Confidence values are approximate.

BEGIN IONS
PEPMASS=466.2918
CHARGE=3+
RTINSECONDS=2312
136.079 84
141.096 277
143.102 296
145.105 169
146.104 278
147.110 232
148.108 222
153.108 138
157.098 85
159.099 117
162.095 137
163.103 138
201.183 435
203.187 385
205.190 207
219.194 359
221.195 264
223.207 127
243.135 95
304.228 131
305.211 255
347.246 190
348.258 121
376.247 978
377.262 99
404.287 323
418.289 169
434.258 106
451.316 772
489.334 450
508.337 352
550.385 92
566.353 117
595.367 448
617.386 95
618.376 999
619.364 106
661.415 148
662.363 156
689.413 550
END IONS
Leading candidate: [+304.2054]-AIEALSGK[+304.2054], very strong, 99%
Modifications: an iTRAQ 8-plex tag on the N-terminus and an iTRAQ 8-plex tag on K8 | Calculated mass: 1395.8547 Da | Matched intensity: 48% | Bond coverage: 7 of 7 | Taxon: Homo sapiens | Order not fixed by the main ion series: none
Fragment ions: 243.135 is int IE, 305.211 is tag ion, 348.258 is a1, 376.247 is b1, 451.316 is y1, 489.334 is b2, 508.337 is y2, 595.367 is y3, 618.376 is b3, 661.415 is a4, 689.413 is b4

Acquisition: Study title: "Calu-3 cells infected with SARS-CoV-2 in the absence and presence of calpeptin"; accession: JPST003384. The sample analysed here came from Homo sapiens. The sample: strain: Calu-3; material: cells. Proteins were subjected to digestion with trypsin. The instrument in this experiment was TripleTOF 5600.